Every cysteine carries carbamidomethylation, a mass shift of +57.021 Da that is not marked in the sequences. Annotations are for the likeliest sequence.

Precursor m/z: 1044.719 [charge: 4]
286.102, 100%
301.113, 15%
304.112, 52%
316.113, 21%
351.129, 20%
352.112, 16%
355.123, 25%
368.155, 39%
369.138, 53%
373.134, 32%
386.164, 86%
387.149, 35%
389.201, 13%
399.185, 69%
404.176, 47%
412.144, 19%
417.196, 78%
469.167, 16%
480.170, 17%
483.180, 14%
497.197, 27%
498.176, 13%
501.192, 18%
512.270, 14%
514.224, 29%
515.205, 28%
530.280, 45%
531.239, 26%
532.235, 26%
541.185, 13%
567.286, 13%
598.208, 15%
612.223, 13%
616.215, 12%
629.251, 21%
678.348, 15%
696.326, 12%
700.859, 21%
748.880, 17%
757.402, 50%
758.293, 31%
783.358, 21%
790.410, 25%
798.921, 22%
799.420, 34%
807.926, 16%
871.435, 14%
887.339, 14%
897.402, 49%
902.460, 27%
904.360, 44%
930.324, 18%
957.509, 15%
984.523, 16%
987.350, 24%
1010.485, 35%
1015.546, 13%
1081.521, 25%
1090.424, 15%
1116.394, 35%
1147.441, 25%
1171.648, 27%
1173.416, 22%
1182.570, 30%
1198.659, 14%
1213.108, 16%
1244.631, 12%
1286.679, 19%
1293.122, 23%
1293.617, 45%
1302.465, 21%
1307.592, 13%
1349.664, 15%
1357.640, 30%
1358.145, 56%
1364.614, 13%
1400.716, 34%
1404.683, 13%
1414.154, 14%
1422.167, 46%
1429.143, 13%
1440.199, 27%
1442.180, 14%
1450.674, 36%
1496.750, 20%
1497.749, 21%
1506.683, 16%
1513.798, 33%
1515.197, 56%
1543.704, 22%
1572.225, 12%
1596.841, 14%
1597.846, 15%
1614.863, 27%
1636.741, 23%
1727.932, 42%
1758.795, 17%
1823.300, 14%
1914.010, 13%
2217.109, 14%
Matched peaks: 404.18 is y3 +QEQ, 532.24 is y4 +Q, 904.36 is y8, 1090.42 is y10 +GE, 1147.44 is y11 +G, 304.11 is b3 +DST, 417.20 is b4 +L, 530.28 is b5 +I, 902.46 is b8 +MQL, 1015.55 is b9 +L, 1171.65 is b10 +R, 1286.68 is b11 +D, 1400.72 is b12 +N, 700.86 is b12^2, 1513.80 is b13 +L, 757.40 is b13^2, 807.93 is b14^2 +T, 1727.93 is b15 +L, 1914.01 is b16 +W, 957.51 is b16^2, 2217.11 is b19 +TSD, 1213.11 is b21^2 +HA, 1293.12 is b22^2 +C, 1357.64 is b23^2 +E, 1422.17 is b24^2 +E, 1450.67 is b25^2 +G, 1515.20 is b26^2 +E, 1543.70 is b27^2 +G, 1572.23 is b28^2 +G, 1636.74 is b29^2 +E, 386.16 is y3-H2O, 387.15 is y3-NH3, 514.22 is y4-H2O, 515.21 is y4-NH3, 887.34 is y8-NH3, 286.10 is b3-H2O, 399.19 is b4-H2O, 512.27 is b5-H2O, 1596.84 is b14-H2O, 798.92 is b14-H2O^2, 799.42 is b14-NH3^2, 1506.68 is b26-NH3^2, 389.20 is a4, 301.11 is int GEGG, 316.11 is int EEG, 373.13 is int EGEG, 498.18 is int HACE, 1293.62 is b22^2 isotope, 1358.15 is b23^2 isotope, 1597.85 is b14-H2O isotope
Candidate: DSTLIMQLLRDNLTLWTSDHACEEGEGGEGGEEQQEQ (confidence 99%)
Intensity explained: 61% | Protein: 14-3-3 domain-containing protein (ywhaq, A0A671YNB7) | Taxon: Sparus aurata
Probably co-isolated: AALPSHVVTMLDNFPTNLHPMSQFSAAITALNSESSFAR/4 at m/z 1044.02, with 567.29 is y5, 696.33 is y6, 783.36 is y7, 897.40 is y8, 1010.49 is y9, 1081.52 is y10, 1182.57 is y11, 1496.75 is b14

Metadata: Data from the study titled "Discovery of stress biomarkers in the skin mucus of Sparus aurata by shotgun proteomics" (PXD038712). Biological source: Sparus aurata. Sample details: material: skin mucus; treatment: hypoxia. The protease used was trypsin. The peptides were measured on Q Exactive.